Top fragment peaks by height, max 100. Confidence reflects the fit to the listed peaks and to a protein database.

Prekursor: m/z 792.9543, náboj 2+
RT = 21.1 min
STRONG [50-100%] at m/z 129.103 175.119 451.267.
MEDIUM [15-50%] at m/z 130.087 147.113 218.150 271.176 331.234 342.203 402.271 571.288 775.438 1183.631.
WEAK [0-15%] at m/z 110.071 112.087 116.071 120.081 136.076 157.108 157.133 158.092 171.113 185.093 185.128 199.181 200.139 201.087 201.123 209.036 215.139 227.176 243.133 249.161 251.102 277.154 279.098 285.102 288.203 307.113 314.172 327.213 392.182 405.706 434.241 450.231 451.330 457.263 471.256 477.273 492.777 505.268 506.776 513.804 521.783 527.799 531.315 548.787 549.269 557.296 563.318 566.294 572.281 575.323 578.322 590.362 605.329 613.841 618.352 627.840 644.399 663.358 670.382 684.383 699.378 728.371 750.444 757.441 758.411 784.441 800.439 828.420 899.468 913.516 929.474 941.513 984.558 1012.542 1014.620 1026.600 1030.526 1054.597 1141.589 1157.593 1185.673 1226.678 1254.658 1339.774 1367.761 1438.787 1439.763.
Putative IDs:
1) VAREDKEILEALAK: very strong, 99%
Theoretical neutral mass: 1583.8883 Da
Precursor mass error: +3.6 ppm
From protein: Peroxiredoxin (bcp2, A0A0K2GIB3)
Position in protein: 141-154
Taxon: Nitrospira moscoviensis
Measured neutral mass: 1583.894 Da
Interpreted peaks: imm(R-NH3) 112.087, y1-H2O 129.103, y1-NH3 130.087, y1 147.113, b2 171.113, y2-H2O 200.139, y2-NH3 201.123, y2 218.150, LEA internal 314.172, b3 327.213, y3 331.234, y4 402.271, b7-H2O++ 405.706, b8++ 471.256, b9++ 527.799, y5 531.315, b5 571.288, b11++ 627.840, y6 644.399, b12++ 684.383, b6 699.378, prec-NH3++ 784.441, b7 828.420, a8 913.516, b8 941.513, y9 1014.620, a9 1026.600, b9 1054.597, b10 1183.631, a11 1226.678, b11 1254.658, b12 1367.761, b13 1438.787

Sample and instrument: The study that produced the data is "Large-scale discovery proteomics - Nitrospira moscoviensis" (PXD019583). Sample from Nitrospira moscoviensis. Sample details: strain: M-1; genome: NZ_CP011801.1; material: cells; medium: NOB mineral salts medium with nitrite; setting: membrane bioreactor, steady state; extract: membrane protein fraction (DDM solubilised). The enzyme used for digestion was trypsin. Mass spectrometer: Q Exactive.